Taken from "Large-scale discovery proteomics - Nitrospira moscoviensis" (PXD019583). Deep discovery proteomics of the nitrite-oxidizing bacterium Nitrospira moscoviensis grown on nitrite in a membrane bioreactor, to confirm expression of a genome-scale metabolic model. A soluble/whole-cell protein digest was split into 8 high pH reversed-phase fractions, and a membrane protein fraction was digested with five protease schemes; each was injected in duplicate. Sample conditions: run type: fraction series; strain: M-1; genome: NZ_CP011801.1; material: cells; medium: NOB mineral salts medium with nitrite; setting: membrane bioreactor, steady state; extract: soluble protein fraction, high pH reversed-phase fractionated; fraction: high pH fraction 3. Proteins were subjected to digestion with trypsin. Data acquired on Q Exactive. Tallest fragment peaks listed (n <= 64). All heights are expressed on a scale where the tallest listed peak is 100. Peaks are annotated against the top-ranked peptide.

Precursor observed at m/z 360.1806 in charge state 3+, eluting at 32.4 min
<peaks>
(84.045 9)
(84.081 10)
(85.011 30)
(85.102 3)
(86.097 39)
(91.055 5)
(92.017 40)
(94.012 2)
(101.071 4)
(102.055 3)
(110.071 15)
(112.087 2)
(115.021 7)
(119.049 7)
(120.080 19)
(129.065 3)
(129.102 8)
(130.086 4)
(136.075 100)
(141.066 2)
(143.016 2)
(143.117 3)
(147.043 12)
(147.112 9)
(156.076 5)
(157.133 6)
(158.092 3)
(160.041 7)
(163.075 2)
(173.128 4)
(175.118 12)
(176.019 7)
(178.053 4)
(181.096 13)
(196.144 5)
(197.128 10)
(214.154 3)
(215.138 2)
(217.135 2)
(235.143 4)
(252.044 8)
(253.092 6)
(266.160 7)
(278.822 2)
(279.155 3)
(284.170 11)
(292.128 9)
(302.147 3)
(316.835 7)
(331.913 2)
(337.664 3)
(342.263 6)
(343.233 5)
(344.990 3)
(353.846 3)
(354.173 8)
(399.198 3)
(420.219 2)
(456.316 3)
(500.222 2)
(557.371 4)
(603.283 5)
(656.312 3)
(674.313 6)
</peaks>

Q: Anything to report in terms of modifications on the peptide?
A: None.

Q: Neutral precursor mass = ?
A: Subtract 1.00728 from the m/z and multiply the result by 3: 1077.520 Da.

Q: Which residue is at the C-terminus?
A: Lysine, i.e. K.

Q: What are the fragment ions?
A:
m/z 147.112: y1 +K
m/z 284.170: y2 +H
m/z 399.198: y3 +D
m/z 603.283: y5 +GF
m/z 302.147: y5(2+)
m/z 674.313: y6 +A
m/z 337.664: y6(2+)
m/z 292.128: b2 +YQ
m/z 129.102: y1-18
m/z 130.086: y1-17
m/z 266.160: y2-18
m/z 656.312: y6-18
m/z 354.173: parent-18(3+)
m/z 129.065: internal-AG
m/z 253.092: internal-DH
m/z 84.045: immonium Q-17
m/z 84.081: immonium K-17
m/z 86.097: immonium L/I
m/z 101.071: immonium Q
m/z 110.071: immonium H
m/z 120.080: immonium F
m/z 136.075: immonium Y

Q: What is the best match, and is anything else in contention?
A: YQLAGFDHK (confidence 99%)

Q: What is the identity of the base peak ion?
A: The peak at m/z 136.075 is the ion immonium Y, which here means the immonium ion of tyrosine.